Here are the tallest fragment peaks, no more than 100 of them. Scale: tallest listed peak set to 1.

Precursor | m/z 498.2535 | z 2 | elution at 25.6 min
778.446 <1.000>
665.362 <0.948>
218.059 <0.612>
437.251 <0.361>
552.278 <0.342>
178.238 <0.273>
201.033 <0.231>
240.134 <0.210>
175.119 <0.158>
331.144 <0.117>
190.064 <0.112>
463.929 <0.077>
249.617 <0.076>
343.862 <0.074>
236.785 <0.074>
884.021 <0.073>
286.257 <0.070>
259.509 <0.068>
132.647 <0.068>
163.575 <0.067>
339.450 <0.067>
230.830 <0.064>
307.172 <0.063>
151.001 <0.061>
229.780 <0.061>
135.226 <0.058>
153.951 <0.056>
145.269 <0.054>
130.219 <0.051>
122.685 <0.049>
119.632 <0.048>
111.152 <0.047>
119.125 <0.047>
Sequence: GC(+57.02)LLDYVR (very strong)
Theoretical neutral mass: 994.4906 Da
Precursor mass error: +1.9 ppm
Explained intensity: 64%
Protein's organism: Homo sapiens
Termini: one end was not made by the enzyme
Order not fixed by the main ion series: G1-C2, Y6-V7
Fragment annotation: 175.119: y1 | 437.251: y3 | 552.278: y4 | 665.362: y5 | 778.446: y6 | 218.059: b2 | 331.144: b3 | 190.064: a2

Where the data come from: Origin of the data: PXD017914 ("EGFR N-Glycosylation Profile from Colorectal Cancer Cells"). Sampled organism(s): Homo sapiens. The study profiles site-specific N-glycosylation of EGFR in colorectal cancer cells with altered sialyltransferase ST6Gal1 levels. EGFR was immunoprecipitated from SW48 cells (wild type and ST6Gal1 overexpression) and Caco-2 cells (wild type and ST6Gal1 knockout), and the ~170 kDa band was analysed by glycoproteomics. Sample details: material: EGFR immunoprecipitate from colorectal cancer cells (in-gel digest); extract: EGFR immunoprecipitation, ~170 kDa gel band. Protease for the digest: trypsin. Data were collected with HCD fragmentation on Orbitrap Fusion.